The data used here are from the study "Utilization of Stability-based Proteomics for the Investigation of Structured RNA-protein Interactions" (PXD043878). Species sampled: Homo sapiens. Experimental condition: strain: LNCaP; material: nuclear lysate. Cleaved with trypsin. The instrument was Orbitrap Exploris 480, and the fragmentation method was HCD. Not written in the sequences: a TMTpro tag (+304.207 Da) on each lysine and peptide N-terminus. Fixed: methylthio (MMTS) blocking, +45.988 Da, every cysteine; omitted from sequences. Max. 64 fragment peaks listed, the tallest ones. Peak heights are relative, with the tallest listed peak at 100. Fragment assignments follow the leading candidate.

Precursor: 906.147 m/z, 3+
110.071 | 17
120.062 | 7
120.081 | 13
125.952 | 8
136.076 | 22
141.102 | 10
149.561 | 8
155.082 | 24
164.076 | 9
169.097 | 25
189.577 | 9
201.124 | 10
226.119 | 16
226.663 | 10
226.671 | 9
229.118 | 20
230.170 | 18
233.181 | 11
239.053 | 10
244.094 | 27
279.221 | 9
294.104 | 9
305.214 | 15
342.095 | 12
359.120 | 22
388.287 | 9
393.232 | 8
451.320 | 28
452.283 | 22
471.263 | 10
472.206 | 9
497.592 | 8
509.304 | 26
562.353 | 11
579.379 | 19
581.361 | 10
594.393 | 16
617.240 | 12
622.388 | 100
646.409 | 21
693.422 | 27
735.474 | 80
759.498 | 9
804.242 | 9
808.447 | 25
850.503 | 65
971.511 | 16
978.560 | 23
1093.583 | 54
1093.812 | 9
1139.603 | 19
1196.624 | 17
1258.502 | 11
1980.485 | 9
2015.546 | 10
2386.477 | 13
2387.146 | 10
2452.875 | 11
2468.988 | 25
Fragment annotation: 451.320 y1; 579.379 y2; 693.422 y3; 808.447 y4; 971.511 y5; 1139.603 y7; 1196.624 y8; 452.283 b1; 509.304 b2; 622.388 b3; 735.474 b4; 850.503 b5; 978.560 b6; 1093.583 b7; 562.353 y2-NH3; 594.393 a3; 141.102 int. PA-CO; 155.082 int. GP; 169.097 int. PA; 201.124 int. LS; 226.119 int. GPA; 229.118 int. LD; 244.094 int. DQ; 359.120 int. DQD; 472.206 int. LDQD; 120.081 imm. F; 136.076 imm. Y; 305.214 intact tag
Ranked matches:
- FGLLDQDLSNIGPAYDNQK: 0.99
Modifications: only the fixed ones; Theoretical neutral mass: 2715.4365 Da; Bonds covered: 14 of 18; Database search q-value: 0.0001; Protein: Set1/Ash2 histone methyltransferase complex subunit ASH2 (ASH2L, Q9UBL3); Protein positions: 254-272; Taxon: Homo sapiens; Precursor neutral mass: 2715.419 Da; Order not shown by the fragments: L8-I11, P13-A14